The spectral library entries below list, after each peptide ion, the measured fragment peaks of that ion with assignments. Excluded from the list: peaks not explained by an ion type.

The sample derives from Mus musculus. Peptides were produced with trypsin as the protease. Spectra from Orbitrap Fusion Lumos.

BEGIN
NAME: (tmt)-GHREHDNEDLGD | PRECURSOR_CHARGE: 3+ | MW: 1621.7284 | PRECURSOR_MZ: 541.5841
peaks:
• 116.034[2%] = y(1)-H2O
• 134.045[13%] = y(1)
• 171.113[1%] = internal LG
• 173.056[4%] = y(2)-H2O
• 191.066[12%] = y(2)
• 230.170[3%] = tag ion
• 355.201[1%] = b(4)++
• 423.730[5%] = b(5)++
• 472.730[2%] = b(6)-NH3++
• 481.244[18%] = b(6)++
• 529.753[3%] = b(7)-NH3++
• 538.265[9%] = b(7)++
• 594.273[1%] = b(8)-NH3++
• 602.786[11%] = b(8)++
• 651.294[6%] = b(9)-H2O++
• 651.788[9%] = b(9)-NH3++
• 660.300[100%] = b(9)++
• 692.368[1%] = b(4)-NH3
• 709.393[1%] = b(4)
• 716.842[4%] = b(10)++
• 745.352[4%] = b(11)++
END
Match confidence: 99%

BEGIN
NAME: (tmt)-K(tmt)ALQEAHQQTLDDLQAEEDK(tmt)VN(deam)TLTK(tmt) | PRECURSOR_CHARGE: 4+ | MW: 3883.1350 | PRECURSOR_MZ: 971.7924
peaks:
• 110.071[32%] = imm H
• 209.103[9%] = internal AH
• 230.170[82%] = tag ion
• 376.276[35%] = y(1)
• 477.323[15%] = y(2)
• 514.829[39%] = b(5)++
• 550.347[43%] = b(6)++
• 572.361[9%] = internal DK(tmt)V
• 587.428[15%] = b(1)
• 590.407[9%] = y(3)
• 618.877[62%] = b(7)++
• 631.908[46%] = y(7)++
• 658.465[14%] = b(2)
• 682.906[54%] = b(8)++
• 689.422[10%] = y(8)++
• 691.455[100%] = y(4)
• 746.935[30%] = b(9)++
• 747.437[37%] = b(9)++ 13C
• 771.550[11%] = b(3)
• 788.455[24%] = b(10)-H2O++
• 797.459[11%] = b(10)++
• 806.482[53%] = y(5)
• 899.608[14%] = b(4)
• 905.550[12%] = y(6)
• 909.502[11%] = y(12)-NH3++
• 911.513[11%] = b(12)++
• 912.016[18%] = b(12)++ 13C
• 967.538[27%] = prec-NH3++++
• 967.786[70%] = prec-NH3++++ 13C
• 968.036[61%] = prec-NH3++++ 13C2
• 974.553[23%] = y(13)++
• 1000.657[9%] = a(5)
• 1028.650[48%] = b(5)
• 1032.067[17%] = y(14)++
• 1032.568[26%] = y(14)++ 13C
• 1071.694[12%] = a(6)
• 1099.687[45%] = b(6)
• 1146.124[13%] = y(16)++
• 1196.647[8%] = y(17)++
• 1236.745[15%] = b(7)
END
Match confidence: 98%